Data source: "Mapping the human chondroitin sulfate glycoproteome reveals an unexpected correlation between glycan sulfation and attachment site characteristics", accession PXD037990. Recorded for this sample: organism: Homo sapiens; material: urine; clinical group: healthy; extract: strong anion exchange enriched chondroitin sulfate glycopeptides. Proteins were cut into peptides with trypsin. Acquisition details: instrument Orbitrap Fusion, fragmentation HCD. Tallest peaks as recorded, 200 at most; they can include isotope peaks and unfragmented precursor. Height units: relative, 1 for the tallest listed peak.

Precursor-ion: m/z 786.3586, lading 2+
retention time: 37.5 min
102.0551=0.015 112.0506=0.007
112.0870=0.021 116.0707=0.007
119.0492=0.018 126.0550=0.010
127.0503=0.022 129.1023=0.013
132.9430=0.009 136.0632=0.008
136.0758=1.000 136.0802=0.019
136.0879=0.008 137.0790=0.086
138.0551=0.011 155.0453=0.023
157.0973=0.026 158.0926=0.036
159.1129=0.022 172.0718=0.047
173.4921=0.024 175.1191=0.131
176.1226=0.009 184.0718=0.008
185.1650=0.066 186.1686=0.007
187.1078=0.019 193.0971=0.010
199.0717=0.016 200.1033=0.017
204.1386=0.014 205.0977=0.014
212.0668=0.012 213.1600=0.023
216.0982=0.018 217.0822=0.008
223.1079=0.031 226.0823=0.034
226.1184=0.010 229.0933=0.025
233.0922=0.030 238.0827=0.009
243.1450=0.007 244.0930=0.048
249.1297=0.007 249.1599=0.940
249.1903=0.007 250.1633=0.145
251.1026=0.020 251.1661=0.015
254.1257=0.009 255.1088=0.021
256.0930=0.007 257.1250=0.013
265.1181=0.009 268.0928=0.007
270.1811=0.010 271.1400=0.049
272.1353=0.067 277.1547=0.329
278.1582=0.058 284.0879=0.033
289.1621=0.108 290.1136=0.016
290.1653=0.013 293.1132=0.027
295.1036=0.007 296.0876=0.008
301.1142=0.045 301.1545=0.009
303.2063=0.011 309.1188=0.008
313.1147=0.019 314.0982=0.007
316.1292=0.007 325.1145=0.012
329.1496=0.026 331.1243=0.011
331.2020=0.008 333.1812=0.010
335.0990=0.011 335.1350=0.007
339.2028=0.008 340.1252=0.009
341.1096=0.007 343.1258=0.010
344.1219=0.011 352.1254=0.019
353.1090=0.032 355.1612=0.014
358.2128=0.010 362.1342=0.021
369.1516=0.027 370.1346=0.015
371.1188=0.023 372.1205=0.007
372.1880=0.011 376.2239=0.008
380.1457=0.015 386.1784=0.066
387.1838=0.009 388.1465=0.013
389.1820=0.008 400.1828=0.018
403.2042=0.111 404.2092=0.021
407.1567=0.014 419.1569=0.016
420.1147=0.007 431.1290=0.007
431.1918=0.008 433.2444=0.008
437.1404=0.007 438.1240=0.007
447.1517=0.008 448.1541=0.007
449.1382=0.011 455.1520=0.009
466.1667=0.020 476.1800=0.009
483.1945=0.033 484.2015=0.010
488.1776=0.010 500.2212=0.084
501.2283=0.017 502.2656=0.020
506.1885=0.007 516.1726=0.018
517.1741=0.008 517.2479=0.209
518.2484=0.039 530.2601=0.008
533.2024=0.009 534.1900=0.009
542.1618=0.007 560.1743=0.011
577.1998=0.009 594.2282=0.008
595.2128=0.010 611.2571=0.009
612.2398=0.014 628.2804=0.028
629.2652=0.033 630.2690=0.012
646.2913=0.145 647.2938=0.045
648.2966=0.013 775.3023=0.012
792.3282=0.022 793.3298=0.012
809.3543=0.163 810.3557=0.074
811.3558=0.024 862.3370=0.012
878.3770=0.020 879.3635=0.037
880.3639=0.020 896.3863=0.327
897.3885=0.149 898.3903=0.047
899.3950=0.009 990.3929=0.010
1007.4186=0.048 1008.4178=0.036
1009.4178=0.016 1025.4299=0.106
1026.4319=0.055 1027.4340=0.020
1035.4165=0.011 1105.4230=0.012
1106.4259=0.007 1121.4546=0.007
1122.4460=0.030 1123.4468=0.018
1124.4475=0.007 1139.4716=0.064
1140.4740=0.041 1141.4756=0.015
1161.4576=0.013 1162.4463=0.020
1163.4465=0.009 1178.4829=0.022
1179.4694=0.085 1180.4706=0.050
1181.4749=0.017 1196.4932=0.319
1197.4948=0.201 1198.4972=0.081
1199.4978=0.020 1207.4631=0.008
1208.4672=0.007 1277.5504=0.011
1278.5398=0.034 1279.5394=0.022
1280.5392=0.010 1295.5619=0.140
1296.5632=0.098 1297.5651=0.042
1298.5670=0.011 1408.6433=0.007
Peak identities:
- imm. E, 102.0551
- imm. R-NH3, 112.0870
- int. VG-CO, 129.1023
- imm. Y, 136.0758
- imm. Y isotope, 137.0790
- int. VG, 157.0973
- y1-NH3, 158.0926
- int. GN, 172.0718
- y1, 175.1191
- y1 isotope, 176.1226
- int. LV-CO, 185.1650
- int. LV-CO isotope, 186.1686
- int. ES-H2O, 199.0717
- int. LV, 213.1600
- int. NE-CO, 216.0982
- int. ES, 217.0822
- int. SY-CO, 223.1079
- int. NE-H2O, 226.0823
- int. NN, 229.0933
- int. SY-H2O, 233.0922
- int. NE, 244.0930
- a2, 249.1599
- a2 isotope, 250.1633
- int. SY, 251.1026
- a2 2nd isotope, 251.1661
- int. YE-CO, 265.1181
- int. LVG, 270.1811
- int. VGN, 271.1400
- y2-NH3, 272.1353
- b2, 277.1547
- b2 isotope, 278.1582
- y2, 289.1621
- y2 isotope, 290.1653
- int. YE, 293.1132
- int. GNE, 301.1142
- int. NES-H2O, 313.1147
- int. NES, 331.1243
- b3-H2O, 358.2128
- int. ESY-H2O, 362.1342
- b3, 376.2239
- int. ESY, 380.1457
- y3-NH3, 386.1784
- y3-NH3 isotope, 387.1838
- int. GNES, 388.1465
- int. VGNE, 400.1828
- y3, 403.2042
- y3 isotope, 404.2092
- int. YEN, 407.1567
- b4, 433.2444
- y4-NH3, 500.2212
- y4-NH3 isotope, 501.2283
- y4, 517.2479
- y4 isotope, 518.2484
- b5-NH3, 530.2601
- y5-H2O, 628.2804
- y5-NH3, 629.2652
- y5-NH3 isotope, 630.2690
- y5, 646.2913
- y5 isotope, 647.2938
- y5 2nd isotope, 648.2966
- y6-NH3, 792.3282
- y6-NH3 isotope, 793.3298
- y6, 809.3543
- y6 isotope, 810.3557
- y6 2nd isotope, 811.3558
- y7-H2O, 878.3770
- y7-NH3, 879.3635
- y7-NH3 isotope, 880.3639
- y7, 896.3863
- y7 isotope, 897.3885
- y7 2nd isotope, 898.3903
- y7 3rd isotope, 899.3950
- y8-H2O, 1007.4186
- y8-H2O isotope, 1008.4178
- y8-H2O 2nd isotope, 1009.4178
- y8, 1025.4299
- y8 isotope, 1026.4319
- y8 2nd isotope, 1027.4340
- y9-H2O, 1121.4546
- y9-NH3, 1122.4460
- y9-NH3 isotope, 1123.4468
- y9-NH3 2nd isotope, 1124.4475
- y9, 1139.4716
- y9 isotope, 1140.4740
- y9 2nd isotope, 1141.4756
- y10-H2O, 1178.4829
- y10-NH3, 1179.4694
- y10-NH3 isotope, 1180.4706
- y10-NH3 2nd isotope, 1181.4749
- y10, 1196.4932
- y10 isotope, 1197.4948
- y10 2nd isotope, 1198.4972
- y10 3rd isotope, 1199.4978
- y11-H2O, 1277.5504
- y11-NH3, 1278.5398
- y11-NH3 isotope, 1279.5394
- y11-NH3 2nd isotope, 1280.5392
- y11, 1295.5619
- y11 isotope, 1296.5632
- y11 2nd isotope, 1297.5651
- y11 3rd isotope, 1298.5670
- y12, 1408.6433
Assignment: YLVGNESYENNNR
Probability correct: 99%
Modified residues: none | Calculated monoisotopic mass: 1570.7012 Da | Error: +0.9 ppm | Explained intensity: 86% | Cleavages seen: 12 of 12 | Order not shown by the fragments: none